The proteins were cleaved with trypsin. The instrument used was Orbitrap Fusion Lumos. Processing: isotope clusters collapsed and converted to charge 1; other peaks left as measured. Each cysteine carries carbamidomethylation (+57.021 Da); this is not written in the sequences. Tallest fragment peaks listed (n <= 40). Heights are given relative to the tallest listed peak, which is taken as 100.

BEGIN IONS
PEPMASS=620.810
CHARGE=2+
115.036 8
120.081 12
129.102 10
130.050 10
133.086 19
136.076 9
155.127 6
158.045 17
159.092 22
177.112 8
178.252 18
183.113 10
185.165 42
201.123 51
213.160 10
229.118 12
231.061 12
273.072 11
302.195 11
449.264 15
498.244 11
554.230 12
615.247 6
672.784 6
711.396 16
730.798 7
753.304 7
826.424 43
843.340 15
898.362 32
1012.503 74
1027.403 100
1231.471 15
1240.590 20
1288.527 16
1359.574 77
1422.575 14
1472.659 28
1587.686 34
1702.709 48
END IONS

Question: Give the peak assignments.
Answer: 1012.50 is y7, 201.12 is a2, 826.42 is y6, 159.09 is imm W, 711.40 is y5, 449.26 is y3, 120.08 is imm F, 229.12 is b2, 498.24 is y7-NH3²⁺, 302.20 is y2, 136.08 is imm Y, 155.13 is y1

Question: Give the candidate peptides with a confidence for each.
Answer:
- EVWDYVFFK(+8)	99%

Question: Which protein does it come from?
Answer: Leucine--tRNA ligase, cytoplasmic (LARS1, Q9P2J5), residues 633 to 641.